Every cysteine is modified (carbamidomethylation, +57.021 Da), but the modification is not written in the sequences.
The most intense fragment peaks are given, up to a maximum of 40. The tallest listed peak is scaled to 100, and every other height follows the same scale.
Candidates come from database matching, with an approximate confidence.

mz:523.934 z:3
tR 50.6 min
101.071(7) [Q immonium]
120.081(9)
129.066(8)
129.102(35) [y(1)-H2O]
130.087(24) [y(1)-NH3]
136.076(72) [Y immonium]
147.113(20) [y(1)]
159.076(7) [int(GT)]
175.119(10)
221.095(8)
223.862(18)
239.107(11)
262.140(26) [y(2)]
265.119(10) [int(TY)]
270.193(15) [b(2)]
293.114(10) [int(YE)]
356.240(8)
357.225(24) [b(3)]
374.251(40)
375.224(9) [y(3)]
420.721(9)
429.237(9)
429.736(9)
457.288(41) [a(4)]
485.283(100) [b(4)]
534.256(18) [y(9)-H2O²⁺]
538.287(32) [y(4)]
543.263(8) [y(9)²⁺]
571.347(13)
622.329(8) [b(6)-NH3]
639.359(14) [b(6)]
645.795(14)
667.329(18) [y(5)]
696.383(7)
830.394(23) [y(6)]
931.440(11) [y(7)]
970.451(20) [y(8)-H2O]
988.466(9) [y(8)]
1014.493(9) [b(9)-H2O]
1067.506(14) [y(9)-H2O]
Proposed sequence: RLSQPGTYEYLDK, 0.99
Chemical formula: C70H108N18O23
Intensity explained: 77%
Bonds covered: 11 of 12
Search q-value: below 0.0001
Measured neutral mass: 1568.780 Da
Order taken from the database: R1-L2

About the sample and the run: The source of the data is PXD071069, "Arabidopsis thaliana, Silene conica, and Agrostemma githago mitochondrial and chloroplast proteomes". Experimental condition: organism: Arabidopsis thaliana; strain: Col-0; material: purified chloroplasts from rosette leaves; time: about 9 weeks after sowing; medium: potting mix, short day (10 h light); extract: PreOmics iST lysis, S-trap tryptic digest. Peptides were produced with trypsin as the protease. Recorded with HCD fragmentation (instrument: Q Exactive HF).